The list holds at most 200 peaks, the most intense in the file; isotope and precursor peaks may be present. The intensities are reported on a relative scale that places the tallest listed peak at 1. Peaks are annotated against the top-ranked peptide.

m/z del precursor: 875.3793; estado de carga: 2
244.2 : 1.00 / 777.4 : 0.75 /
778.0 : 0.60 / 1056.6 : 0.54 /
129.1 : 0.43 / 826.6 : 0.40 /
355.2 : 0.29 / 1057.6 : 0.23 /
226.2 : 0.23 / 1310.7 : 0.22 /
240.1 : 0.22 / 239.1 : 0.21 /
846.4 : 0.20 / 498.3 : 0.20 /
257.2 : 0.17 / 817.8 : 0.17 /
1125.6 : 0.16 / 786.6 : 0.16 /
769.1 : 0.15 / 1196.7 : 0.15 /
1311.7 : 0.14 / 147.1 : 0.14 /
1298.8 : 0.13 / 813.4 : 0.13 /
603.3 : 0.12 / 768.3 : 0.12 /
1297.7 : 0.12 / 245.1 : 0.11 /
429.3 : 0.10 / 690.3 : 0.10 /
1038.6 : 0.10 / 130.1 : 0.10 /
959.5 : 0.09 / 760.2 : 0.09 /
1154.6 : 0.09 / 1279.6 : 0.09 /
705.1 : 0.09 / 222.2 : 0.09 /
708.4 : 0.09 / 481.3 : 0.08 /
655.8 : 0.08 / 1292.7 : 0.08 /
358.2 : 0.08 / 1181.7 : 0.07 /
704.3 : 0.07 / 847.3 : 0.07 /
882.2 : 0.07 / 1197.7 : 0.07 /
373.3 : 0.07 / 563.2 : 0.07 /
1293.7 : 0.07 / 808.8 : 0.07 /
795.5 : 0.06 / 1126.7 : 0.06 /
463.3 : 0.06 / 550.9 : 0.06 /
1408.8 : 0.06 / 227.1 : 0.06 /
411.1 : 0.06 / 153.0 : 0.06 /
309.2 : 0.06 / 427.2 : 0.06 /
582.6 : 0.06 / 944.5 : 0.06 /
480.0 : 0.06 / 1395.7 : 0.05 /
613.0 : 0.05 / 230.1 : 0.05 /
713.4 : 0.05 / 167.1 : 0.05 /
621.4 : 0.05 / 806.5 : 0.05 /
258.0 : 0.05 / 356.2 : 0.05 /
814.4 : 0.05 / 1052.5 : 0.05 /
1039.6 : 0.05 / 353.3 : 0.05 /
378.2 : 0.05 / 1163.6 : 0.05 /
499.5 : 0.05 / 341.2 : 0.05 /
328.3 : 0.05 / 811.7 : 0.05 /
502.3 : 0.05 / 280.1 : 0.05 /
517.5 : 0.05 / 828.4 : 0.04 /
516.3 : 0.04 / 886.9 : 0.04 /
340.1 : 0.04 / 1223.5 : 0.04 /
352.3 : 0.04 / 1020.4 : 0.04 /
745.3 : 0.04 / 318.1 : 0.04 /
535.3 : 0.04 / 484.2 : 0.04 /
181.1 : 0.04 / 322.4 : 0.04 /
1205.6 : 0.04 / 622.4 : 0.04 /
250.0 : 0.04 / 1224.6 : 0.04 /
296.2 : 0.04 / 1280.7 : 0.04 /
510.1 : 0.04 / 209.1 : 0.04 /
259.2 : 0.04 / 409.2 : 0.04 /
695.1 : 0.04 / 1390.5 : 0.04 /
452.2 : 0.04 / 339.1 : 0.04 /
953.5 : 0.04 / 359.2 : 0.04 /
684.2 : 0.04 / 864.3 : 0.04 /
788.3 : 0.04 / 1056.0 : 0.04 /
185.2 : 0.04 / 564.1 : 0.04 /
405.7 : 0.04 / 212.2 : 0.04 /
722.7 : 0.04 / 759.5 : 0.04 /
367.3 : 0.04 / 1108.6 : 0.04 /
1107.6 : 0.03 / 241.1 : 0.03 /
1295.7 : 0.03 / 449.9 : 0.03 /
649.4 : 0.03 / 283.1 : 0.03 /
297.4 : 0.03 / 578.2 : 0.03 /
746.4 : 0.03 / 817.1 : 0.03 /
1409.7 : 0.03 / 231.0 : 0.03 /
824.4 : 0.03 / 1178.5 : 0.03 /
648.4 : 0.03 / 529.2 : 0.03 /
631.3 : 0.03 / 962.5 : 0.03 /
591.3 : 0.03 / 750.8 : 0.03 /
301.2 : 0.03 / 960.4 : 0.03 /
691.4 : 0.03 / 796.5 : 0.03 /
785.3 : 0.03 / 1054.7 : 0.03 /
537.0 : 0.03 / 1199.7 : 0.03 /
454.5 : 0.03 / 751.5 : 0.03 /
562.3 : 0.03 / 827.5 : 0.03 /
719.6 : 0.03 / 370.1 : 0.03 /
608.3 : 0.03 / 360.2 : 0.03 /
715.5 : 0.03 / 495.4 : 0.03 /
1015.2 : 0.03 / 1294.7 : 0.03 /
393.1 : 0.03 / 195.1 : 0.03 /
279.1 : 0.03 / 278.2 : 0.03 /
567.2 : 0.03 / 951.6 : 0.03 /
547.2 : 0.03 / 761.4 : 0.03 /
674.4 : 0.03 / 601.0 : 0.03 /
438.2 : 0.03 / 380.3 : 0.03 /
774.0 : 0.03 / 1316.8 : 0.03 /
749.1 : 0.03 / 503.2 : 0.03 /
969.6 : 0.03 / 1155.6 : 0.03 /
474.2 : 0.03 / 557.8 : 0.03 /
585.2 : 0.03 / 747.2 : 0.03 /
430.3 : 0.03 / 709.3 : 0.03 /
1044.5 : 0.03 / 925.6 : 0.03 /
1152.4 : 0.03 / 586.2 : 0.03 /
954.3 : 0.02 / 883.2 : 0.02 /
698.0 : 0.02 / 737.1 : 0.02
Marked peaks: 147.1 [y1 +K], 244.2 [y2 +P], 373.3 [y3 +E], 502.3 [y4 +E], 603.3 [y5 +T], 690.3 [y6 +S], 777.4 [y7 +S], 1154.6 [y10 +PLS[Phospho]], 257.2 [b2 +KQ], 358.2 [b3 +T], 429.3 [b4 +A], 129.1 [y1-H2O], 226.2 [y2-H2O], 355.2 [y3-H2O], 846.4 [y8-H3PO4], 959.5 [y9-H3PO4], 1056.6 [y10-H3PO4], 1223.5 [y11-H3PO4], 1395.7 [y13-H3PO4], 239.1 [b2-H2O], 240.1 [b2-NH3], 341.2 [b3-NH3], 498.3 [b5-H3PO4], 578.2 [b5-H2O], 708.4 [b7-H3PO4], 962.5 [b9-H3PO4], 1279.6 [b12-H3PO4], 705.1 [b13-H3PO4 2+], 826.6 [parent-H3PO4 2+], 430.3 [b4 iso1], 499.5 [b5-H3PO4 iso1], 691.4 [y6 iso1], 709.3 [b7-H3PO4 iso1], 847.3 [y8-H3PO4 iso1], 960.4 [y9-H3PO4 iso1], 1155.6 [y10 iso1], 1224.6 [y11-H3PO4 iso1], 1280.7 [b12-H3PO4 iso1]
Best hit: KQTAS[Phospho]PLS[Phospho]SSTEEPK
Estimated probability: 65%
Also possible: KQTAS[Phospho]PLSS[Phospho]STEEPK (25%); KQTAS[Phospho]PLSSS[Phospho]TEEPK (10%)
Same sequence; the site is what is uncertain.
Organism: Saccharomyces cerevisiae; Precursor neutral mass: 1748.744 Da

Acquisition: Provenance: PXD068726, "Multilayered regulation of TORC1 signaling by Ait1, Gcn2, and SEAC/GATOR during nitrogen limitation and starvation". Taxon: Saccharomyces cerevisiae. The proteins underwent trypsin digestion. Instrument used: Orbitrap Fusion Lumos. Fragment tolerance: 0.5 m/z.